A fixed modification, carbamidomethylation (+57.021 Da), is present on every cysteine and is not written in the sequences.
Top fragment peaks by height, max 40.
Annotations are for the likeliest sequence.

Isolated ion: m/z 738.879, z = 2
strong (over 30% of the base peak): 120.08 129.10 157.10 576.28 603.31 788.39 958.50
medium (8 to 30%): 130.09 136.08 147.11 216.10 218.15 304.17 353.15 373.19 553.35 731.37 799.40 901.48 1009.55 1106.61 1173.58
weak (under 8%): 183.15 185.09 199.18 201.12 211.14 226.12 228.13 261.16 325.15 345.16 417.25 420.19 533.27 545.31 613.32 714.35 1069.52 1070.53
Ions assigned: 120.08 imm(F) | 129.10 a1 | 130.09 y1-NH3 | 147.11 y1 | 157.10 b1 | 201.12 y2-NH3 | 216.10 SQ internal | 218.15 y2 | 228.13 GIG internal | 304.17 b2 | 373.19 b3-H2O | 417.25 y4 | 420.19 FSQG internal | 545.31 y5 | 576.28 b5 | 714.35 y7-NH3 | 731.37 y7 | 788.39 y8 | 901.48 y9 | 958.50 y10 | 1069.52 y11-NH3 | 1070.53 y11-NH3 iso1 | 1173.58 y12
Shortlist:
  (+43.01)-LFSQGIGGEQAQAK: very strong, 99%
Molecular formula: C63H101N19O22 | Calculated monoisotopic mass: 1475.7369 Da | Intensity explained: 71% | Protein match: Conserved oligomeric Golgi complex subunit 4 (COG4, Q9H9E3) | Protein positions: 572-585 | Taxon: Homo sapiens | Order taken from the database: S3-Q4, G8-E9, A11-Q12

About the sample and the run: Species sampled: Homo sapiens. Sample conditions: strain: HEK293T; material: cells; method: Q Exactive, data-dependent MS/MS. The proteins underwent trypsin digestion. The fragmentation method was HCD.